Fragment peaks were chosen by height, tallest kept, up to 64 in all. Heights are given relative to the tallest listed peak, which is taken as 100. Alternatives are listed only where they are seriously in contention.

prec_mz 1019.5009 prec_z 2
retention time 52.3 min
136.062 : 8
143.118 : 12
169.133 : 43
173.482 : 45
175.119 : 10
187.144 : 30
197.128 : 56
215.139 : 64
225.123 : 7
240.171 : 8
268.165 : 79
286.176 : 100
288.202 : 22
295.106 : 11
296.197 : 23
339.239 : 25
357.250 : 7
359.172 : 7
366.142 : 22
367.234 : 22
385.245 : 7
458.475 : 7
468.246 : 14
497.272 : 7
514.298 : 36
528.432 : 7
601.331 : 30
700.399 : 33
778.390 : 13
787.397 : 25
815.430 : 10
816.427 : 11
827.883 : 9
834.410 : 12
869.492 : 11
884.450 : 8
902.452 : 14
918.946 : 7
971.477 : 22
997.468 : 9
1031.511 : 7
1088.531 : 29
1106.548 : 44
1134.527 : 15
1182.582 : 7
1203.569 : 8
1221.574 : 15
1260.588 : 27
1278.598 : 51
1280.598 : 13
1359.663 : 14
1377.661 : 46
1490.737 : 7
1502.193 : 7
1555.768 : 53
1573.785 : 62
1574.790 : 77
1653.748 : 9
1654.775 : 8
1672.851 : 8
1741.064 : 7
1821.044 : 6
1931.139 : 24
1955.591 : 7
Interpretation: T(+79.97)IAVPVVGDGFSDVSPEIR [0.99]
Calculated monoisotopic mass: 2036.9820 Da | Explained intensity: 61% | Bonds covered: 14 of 18 | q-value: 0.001 | Residues whose order the peaks leave open: T1-I2, P5-V6, G10-F11, P16-E17
Peak annotations: 268.165: b3-H3PO4; 1574.790: y15+i; 1573.785: y15; 197.128: b2-H3PO4; 1555.768: y15-H2O; 1278.598: y12; 1377.661: y13; 1106.548: y10; 514.298: y4; 700.399: y6; 601.331: y5; 1088.531: y10-H2O; 1260.588: y12-H2O; 787.397: y15²⁺; 296.197: int VPV; 367.234: b4-H3PO4; 366.142: b3; 288.202: y2; 1221.574: y11; 1359.663: y13-H2O; 902.452: y8; 468.246: int PVVGD; 778.390: y15-H2O²⁺; 295.106: b2; 175.119: y1; 815.430: y7; 1203.569: y11-H2O; 1672.851: y16; 884.450: y8-H2O; 1031.511: y9-H2O; 497.272: y4-NH3

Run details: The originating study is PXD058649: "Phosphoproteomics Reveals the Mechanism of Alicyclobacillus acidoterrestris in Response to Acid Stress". The material is from Alicyclobacillus acidoterrestris. Experimental condition: material: cells; medium: AAM medium. The digestion used trypsin. Data were collected with HCD fragmentation on Q Exactive HF.